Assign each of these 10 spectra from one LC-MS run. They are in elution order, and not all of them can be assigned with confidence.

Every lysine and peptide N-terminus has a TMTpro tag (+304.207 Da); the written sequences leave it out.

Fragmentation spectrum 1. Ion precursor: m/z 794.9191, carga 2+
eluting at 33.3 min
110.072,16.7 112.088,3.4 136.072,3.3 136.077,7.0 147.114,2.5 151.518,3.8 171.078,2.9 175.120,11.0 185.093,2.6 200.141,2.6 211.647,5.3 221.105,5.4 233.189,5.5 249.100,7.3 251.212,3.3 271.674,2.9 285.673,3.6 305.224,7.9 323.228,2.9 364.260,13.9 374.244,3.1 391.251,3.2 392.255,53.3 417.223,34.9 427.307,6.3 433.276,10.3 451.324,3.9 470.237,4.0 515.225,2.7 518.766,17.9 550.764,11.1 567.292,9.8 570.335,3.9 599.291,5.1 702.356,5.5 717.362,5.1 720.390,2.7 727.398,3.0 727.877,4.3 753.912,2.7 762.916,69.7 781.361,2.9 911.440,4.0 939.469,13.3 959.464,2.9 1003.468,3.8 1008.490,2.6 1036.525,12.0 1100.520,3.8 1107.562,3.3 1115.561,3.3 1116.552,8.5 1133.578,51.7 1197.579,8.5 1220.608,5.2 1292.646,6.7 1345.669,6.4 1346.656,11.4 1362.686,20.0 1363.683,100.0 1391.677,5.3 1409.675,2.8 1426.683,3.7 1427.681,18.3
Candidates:
#1 SPPPGM[Oxidation]GLN[Deamidated]QNR (prob. 0.45)
#2 SPPP[Oxidation]GMGLN[Deamidated]QNR (prob. 0.30)
What each peak is (first sequence): 112.09 imm R-NH3, 175.12 y1, 417.22 y3, 515.23 y4-NH3, 518.77 y10-CH4SO++, 550.76 y10++, 567.29 y11-CH4SO++, 599.29 y11++, 702.36 y6, 762.92 precursor-CH4SO++, 939.47 y9-CH4SO, 1003.47 y9, 1036.53 y10-CH4SO, 1100.52 y10, 1133.58 y11-CH4SO, 1197.58 y11

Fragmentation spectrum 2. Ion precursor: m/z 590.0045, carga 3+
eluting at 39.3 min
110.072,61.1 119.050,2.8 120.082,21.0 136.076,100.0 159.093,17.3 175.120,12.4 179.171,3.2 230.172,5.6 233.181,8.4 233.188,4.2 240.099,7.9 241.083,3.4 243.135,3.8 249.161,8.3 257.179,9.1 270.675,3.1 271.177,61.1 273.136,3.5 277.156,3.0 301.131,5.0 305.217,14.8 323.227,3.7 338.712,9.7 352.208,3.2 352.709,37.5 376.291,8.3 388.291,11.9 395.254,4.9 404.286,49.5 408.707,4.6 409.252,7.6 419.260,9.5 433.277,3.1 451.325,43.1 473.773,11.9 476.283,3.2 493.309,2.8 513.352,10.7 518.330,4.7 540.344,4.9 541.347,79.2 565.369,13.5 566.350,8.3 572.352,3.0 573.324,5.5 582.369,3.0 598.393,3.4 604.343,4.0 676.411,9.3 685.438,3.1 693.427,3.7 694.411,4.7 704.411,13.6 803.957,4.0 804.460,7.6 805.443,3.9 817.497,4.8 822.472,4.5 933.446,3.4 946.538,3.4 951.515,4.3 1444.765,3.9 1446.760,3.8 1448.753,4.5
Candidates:
#1 VHYLEQQ[Deamidated]NK (prob. 0.60)
#2 VHYLEQQN[Deamidated]K (prob. 0.20)
#3 VHYLEQ[Deamidated]QNK (prob. 0.20)
What each peak is (first sequence): 110.07 imm H, 136.08 imm Y, 243.14 internal LE, 249.16 internal YL-CO, 271.18 b2++, 273.14 internal HY-CO, 277.16 internal YL, 301.13 internal HY, 305.22 intact tag, 352.71 b3++, 376.29 a1, 404.29 b1, 409.25 b4++, 451.33 y1, 473.77 b5++, 513.35 a2, 541.35 b2, 565.37 y2, 676.41 a3, 694.41 y3, 704.41 b3, 804.46 y4-H2O, 805.44 y4-NH3, 817.50 b4, 822.47 y4, 946.54 b5, 951.52 y5

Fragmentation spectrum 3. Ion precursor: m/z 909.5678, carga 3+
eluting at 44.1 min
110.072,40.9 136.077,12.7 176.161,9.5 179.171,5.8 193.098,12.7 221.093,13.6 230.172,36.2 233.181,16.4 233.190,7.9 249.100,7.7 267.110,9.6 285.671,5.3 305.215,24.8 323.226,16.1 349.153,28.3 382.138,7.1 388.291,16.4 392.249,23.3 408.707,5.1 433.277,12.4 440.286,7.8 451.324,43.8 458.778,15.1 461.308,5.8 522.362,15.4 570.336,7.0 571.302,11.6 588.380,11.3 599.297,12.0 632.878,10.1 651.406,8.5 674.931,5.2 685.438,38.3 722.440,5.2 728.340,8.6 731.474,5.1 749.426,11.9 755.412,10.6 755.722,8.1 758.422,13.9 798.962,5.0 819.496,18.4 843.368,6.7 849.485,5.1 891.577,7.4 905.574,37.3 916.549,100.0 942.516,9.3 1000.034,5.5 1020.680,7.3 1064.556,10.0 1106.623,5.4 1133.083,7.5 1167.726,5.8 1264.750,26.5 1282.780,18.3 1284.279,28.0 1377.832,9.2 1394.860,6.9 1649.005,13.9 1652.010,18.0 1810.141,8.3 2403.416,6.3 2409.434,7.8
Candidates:
#1 SPVKEDIKPPAEAK selected as M+1 (prob. 0.99)
What each peak is: 305.22 intact tag, 392.25 b1, 451.32 y1, 458.78 y6++, 461.31 a2, 522.36 y2, 632.88 b6++, 651.41 y3, 674.93 y7++, 722.44 y4, 731.47 y8++, 819.50 y5, 905.57 b8++, 916.55 y6, 1020.68 b4, 1167.73 y13++, 1264.75 b6, 1377.83 b7, 1810.14 b8

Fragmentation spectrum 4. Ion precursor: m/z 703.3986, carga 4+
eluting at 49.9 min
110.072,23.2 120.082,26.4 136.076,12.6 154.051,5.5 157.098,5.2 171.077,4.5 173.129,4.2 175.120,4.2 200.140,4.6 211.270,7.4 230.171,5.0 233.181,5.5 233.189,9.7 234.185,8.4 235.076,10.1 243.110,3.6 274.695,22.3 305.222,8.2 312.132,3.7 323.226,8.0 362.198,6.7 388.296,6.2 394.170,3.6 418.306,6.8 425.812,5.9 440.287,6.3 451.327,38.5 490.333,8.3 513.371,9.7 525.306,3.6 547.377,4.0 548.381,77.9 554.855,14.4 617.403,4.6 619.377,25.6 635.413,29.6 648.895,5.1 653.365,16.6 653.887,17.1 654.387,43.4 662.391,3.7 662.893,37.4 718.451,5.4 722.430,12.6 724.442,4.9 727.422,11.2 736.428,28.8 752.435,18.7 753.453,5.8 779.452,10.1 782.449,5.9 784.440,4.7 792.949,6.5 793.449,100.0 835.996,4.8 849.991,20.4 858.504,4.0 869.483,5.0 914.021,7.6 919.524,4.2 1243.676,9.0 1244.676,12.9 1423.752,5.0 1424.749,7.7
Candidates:
#1 LKEEESFNIQNSM[Oxidation]SPK selected as M+1 (prob. 0.95)
What each peak is: 120.08 imm F, 235.08 internal SM[Oxidation], 243.11 internal QN, 274.70 y2++, 418.31 b1, 425.81 b2++, 451.33 y1, 490.33 b3++, 548.38 y2, 554.86 b4++, 617.40 y3-H2O, 619.38 b5++, 635.41 y3, 653.89 b6-H2O++, 654.39 b6-NH3++, 662.89 b6++, 718.45 y4-CH4SO, 727.42 b7-H2O++, 736.43 b7++, 782.45 y4, 784.44 b8-H2O++, 793.45 b8++, 849.99 b9++, 869.48 y5, 914.02 b10++, 919.52 y6-CH4SO

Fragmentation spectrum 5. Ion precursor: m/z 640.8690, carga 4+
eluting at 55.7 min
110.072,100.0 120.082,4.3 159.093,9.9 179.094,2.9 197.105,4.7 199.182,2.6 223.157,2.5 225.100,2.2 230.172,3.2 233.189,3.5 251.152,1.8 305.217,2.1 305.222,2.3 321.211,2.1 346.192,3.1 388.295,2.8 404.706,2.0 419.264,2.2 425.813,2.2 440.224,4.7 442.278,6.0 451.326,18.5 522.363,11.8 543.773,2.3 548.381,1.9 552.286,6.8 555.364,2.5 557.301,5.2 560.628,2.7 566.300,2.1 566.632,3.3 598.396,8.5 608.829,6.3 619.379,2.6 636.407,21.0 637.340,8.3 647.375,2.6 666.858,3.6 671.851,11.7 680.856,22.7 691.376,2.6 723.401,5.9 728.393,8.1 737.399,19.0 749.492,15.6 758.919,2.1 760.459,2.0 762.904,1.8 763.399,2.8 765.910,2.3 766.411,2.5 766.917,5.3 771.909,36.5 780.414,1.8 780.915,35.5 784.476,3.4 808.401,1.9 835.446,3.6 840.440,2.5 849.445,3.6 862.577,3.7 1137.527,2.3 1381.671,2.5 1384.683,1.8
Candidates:
#1 DRDHFQLGSLSHLLNAK selected as M+1 (prob. 0.99)
What each peak is: 110.07 imm H, 120.08 imm F, 197.11 internal SH-CO, 223.16 internal HL-CO, 225.10 internal SH, 251.15 internal HL, 305.22 intact tag, 346.19 b3++, 451.33 y1, 522.36 y2, 543.77 b6-NH3++, 552.29 b6++, 566.63 b12+++, 608.83 b7++, 619.38 y3-NH3, 636.41 y3, 637.34 b8++, 671.85 b9-H2O++, 680.86 b9++, 691.38 b3, 728.39 b10-H2O++, 737.40 b10++, 749.49 y4, 771.91 b11-H2O++, 780.92 b11++, 840.44 b12-H2O++, 849.45 b12++, 862.58 y5

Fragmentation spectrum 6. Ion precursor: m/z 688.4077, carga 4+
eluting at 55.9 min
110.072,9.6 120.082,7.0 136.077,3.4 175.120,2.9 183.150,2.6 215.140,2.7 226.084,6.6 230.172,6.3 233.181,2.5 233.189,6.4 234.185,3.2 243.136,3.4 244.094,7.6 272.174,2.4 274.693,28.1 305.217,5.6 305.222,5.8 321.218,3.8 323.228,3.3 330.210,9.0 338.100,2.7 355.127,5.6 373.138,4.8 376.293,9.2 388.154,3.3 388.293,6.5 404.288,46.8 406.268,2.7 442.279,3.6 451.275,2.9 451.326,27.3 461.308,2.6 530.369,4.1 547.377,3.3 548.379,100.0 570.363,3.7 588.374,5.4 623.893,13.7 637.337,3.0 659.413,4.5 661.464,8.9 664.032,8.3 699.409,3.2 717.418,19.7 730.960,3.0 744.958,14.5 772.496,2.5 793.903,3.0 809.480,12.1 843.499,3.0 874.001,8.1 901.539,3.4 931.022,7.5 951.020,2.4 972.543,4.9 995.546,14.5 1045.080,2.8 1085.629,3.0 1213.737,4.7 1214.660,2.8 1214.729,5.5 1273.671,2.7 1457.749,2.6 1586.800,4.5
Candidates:
#1 VPSEPKELEENEVIPK selected as M+1 (prob. 0.99)
What each peak is: 215.14 internal EL-CO, 226.08 internal EN-H2O, 243.14 internal EL, 244.09 internal EN, 274.69 y2++, 305.22 intact tag, 355.13 internal EEN-H2O, 373.14 internal EEN, 376.29 a1, 404.29 b1, 451.33 y1, 530.37 y2-H2O, 548.38 y2, 570.36 b3-H2O, 588.37 b3, 623.89 b6++, 659.41 internal EPK, 661.46 y3, 699.41 b4-H2O, 717.42 b4, 744.96 b8++, 772.50 internal PKEL, 809.48 b9++, 843.50 internal PSEPK, 874.00 b10++, 901.54 internal PKELE, 931.02 b11++, 972.54 internal PSEPKE, 995.55 b12++, 1045.08 b13++

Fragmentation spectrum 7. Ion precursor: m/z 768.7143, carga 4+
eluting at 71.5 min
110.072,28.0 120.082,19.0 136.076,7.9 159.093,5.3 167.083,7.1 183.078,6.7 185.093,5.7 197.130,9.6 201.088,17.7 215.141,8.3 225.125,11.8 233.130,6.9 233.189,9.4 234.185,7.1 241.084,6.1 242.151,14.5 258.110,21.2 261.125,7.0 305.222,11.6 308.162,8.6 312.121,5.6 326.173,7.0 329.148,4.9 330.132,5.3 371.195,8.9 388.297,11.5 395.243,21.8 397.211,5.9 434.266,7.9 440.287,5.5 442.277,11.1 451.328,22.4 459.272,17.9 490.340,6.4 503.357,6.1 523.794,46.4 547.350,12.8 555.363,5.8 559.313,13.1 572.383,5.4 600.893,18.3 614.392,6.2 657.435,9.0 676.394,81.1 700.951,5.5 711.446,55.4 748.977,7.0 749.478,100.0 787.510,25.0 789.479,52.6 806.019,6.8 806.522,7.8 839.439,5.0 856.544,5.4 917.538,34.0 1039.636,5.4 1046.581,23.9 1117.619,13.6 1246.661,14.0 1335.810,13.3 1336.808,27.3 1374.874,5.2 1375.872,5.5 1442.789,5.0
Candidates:
#1 ELELQEAELTLPSLGKPYK selected as M+1 (prob. 0.99)
What each peak is: 136.08 imm Y, 167.08 internal PS-H2O, 183.08 internal EA-H2O, 185.09 internal PS, 197.13 internal LT-H2O, 201.09 internal EA, 215.14 internal LT, 233.13 internal PY-CO, 242.15 internal LQ, 258.11 internal QE, 261.13 internal PY, 312.12 internal EAE-H2O, 329.15 internal QEA, 330.13 internal EAE, 371.20 internal ELQ, 434.27 b1, 451.33 y1, 490.34 internal GK, 547.35 b2, 572.38 y4++, 600.89 y5++, 614.39 y2, 657.44 y6++, 676.39 b3, 700.95 y7++, 711.45 y3, 749.48 y8++, 787.51 internal PSLGK, 789.48 b4, 806.02 y9++, 806.52 y9++ isotope, 856.54 y10++, 917.54 b5, 1046.58 b6, 1117.62 b7, 1246.66 b8, 1442.79 b10-H2O

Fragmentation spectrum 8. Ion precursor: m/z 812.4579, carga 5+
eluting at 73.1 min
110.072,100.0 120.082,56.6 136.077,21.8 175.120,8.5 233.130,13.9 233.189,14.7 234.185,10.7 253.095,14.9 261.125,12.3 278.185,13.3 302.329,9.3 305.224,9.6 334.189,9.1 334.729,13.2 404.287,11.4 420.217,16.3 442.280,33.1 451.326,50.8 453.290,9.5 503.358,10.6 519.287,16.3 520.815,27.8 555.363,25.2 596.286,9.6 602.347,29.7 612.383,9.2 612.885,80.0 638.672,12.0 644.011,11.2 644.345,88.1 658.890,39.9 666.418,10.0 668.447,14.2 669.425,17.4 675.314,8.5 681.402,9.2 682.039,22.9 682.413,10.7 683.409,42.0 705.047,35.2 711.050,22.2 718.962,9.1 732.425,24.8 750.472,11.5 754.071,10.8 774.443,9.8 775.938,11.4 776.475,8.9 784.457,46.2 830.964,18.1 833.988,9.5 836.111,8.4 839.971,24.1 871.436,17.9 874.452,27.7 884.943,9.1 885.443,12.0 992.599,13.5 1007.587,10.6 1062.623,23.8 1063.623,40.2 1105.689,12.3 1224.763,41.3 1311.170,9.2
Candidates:
#1 KGMDYLFSQHDLSFLDDVIPEKDK selected as M+1 (prob. 0.99)
What each peak is: 110.07 imm H, 120.08 imm F, 136.08 imm Y, 253.10 internal HD, 451.33 y1, 520.82 b4++, 602.35 b5++, 612.89 y5++, 644.35 b11+++, 658.89 b6++, 669.43 y6++, 682.04 b12+++, 711.05 b13+++, 718.96 y7++, 732.43 b7++, 774.44 internal PEKD, 775.94 b8++, 776.48 y8++, 830.96 b9-H2O++, 833.99 y9++, 836.11 b16+++, 839.97 b9++, 874.45 b17+++, 1007.59 y12++, 1224.76 y5, 1311.17 b17++

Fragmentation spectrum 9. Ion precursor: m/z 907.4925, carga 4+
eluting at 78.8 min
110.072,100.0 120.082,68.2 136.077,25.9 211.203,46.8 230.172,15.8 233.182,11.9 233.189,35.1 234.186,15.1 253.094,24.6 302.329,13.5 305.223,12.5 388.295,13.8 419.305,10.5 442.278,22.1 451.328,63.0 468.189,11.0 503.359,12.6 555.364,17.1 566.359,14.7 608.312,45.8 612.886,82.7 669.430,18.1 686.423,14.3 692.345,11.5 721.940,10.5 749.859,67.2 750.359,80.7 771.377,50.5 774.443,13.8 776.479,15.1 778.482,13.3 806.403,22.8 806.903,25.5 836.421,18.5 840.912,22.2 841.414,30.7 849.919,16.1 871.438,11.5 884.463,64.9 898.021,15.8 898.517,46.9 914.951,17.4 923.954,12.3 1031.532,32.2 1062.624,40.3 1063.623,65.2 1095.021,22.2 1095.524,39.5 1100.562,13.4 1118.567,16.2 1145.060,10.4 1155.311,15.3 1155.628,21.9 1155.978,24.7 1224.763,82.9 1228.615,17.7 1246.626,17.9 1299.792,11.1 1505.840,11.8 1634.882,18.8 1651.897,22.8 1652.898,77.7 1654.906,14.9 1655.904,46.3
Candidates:
#1 GMDYLFSQHDLSFLDDVIPEKDK selected as M+2 (prob. 0.99)
What each peak is: 110.07 imm H, 120.08 imm F, 136.08 imm Y, 253.09 internal HD, 451.33 y1, 468.19 internal SQHD, 566.36 y2, 608.31 b3, 612.89 y5++, 669.43 y6++, 692.35 b9++, 749.86 b10++, 750.36 b10++ isotope, 771.38 b4, 774.44 internal PEKD, 776.48 y8++, 806.40 b11++, 806.90 b11++ isotope, 840.91 b12-H2O++, 841.41 b12-NH3++, 849.92 b12++, 884.46 b5, 914.95 b13-NH3++, 1031.53 b6, 1095.02 b16++, 1095.52 b16++ isotope, 1100.56 b7-H2O, 1118.57 b7, 1224.76 y5, 1228.62 b8-H2O, 1246.63 b8

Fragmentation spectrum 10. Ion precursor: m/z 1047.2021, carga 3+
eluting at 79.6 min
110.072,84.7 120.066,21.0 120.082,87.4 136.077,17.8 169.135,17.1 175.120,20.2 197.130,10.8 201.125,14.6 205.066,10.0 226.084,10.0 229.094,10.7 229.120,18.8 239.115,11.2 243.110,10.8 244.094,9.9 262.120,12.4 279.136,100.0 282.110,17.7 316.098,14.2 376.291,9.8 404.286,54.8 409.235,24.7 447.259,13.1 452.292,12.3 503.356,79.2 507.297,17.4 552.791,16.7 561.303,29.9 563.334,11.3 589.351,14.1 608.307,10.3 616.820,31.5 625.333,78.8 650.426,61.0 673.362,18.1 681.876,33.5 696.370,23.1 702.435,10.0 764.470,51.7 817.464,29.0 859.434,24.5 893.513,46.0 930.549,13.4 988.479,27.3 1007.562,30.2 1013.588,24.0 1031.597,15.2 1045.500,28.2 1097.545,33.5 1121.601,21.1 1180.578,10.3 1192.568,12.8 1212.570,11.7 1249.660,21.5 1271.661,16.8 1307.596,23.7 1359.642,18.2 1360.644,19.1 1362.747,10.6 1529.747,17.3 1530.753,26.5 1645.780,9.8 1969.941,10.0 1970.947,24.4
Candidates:
#1 FHLDLTHPVEDGIFDSGNFEQFLR selected as M+2 (prob. 0.99)
What each peak is: 110.07 imm H, 120.08 imm F, 175.12 y1, 409.24 b4++, 452.29 b1, 507.30 b6-H2O++, 563.33 y4, 589.35 b2, 702.44 b3, 817.46 b4, 930.55 b5, 1013.59 b6-H2O, 1031.60 b6, 1045.50 y18-NH3++, 1097.55 y9, 1212.57 y10, 1359.64 y11, 1360.64 y11 isotope, 1529.75 y13, 1530.75 y13 isotope, 1969.94 y17, 1970.95 y17 isotope

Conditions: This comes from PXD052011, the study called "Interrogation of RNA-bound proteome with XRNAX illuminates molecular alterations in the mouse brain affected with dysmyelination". Derived from Mus musculus. The study used XRNAX RNA-protein interactome capture after UV crosslinking of mouse brain homogenates to profile RNA-bound proteins in dysmyelinated (shiverer) brain compared with wild type, alongside whole brain proteomics. Homogenization by cryo-pulverization or Dounce homogenization was also compared. Samples were TMT-multiplexed, so each run holds several conditions. Trizol phase separation; XRNAX interphase extraction after 254 nm UV crosslinking, silica purification, RNase A; trypsin digestion, on-column TMT labelling, high-pH fractionation; nano-LC PepMap C18, Q Exactive HF-X, HCD, data-dependent acquisition. Experimental condition: material: whole brain. Digestion of the proteins employed trypsin. Precursors were fragmented using HCD; instrument: Q Exactive HF-X.